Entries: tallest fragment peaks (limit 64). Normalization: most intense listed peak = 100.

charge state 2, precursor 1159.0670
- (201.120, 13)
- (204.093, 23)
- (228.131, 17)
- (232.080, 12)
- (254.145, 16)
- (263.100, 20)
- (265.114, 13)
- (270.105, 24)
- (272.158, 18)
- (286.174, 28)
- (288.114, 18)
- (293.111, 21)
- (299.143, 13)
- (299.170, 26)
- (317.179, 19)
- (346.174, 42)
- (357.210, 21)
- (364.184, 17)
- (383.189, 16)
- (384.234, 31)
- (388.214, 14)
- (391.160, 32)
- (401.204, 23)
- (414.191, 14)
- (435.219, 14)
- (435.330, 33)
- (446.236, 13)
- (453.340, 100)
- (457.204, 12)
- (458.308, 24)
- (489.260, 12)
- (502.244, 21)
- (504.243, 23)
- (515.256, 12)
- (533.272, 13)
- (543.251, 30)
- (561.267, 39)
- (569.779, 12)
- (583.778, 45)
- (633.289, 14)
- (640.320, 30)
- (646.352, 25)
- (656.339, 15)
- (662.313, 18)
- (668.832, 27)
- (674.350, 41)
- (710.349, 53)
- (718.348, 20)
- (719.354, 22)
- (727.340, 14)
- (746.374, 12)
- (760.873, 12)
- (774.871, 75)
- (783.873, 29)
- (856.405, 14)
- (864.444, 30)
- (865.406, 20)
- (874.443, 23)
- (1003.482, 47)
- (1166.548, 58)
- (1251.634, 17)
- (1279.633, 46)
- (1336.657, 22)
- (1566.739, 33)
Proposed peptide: LGGRPTYEEYLGTEYVTAIAN [secure, 99%]
Modified residues: none
Elemental formula: C104H157N25O35
Error: -3.4 ppm
Intensity explained: 50%
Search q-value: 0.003
Termini: one end was not made by the enzyme
Residues whose order the peaks leave open: L1-G3, P5-E8, I19-N21
Matched peaks:
- 228.13: b3
- 272.16: internal LGT
- 286.17: internal TAI
- 299.17: y3-H2O
- 317.18: y3
- 346.17: internal YVT-H2O
- 364.18: internal YVT
- 384.23: b4
- 388.21: y4
- 401.20: internal LGTE
- 489.26: y5
- 583.78: b10 2+
- 640.32: b11 2+
- 668.83: b12 2+
- 710.35: b13-H2O 2+
- 719.35: b13 2+
- 774.87: b14-H2O 2+
- 783.87: b14 2+
- 856.41: b15-H2O 2+
- 865.41: b15 2+
- 874.44: b8
- 1003.48: b9
- 1166.55: b10
- 1251.63: a11
- 1279.63: b11
- 1336.66: b12
- 1566.74: b14

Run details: Cleaved with trypsin. The instrument in this experiment was impact II.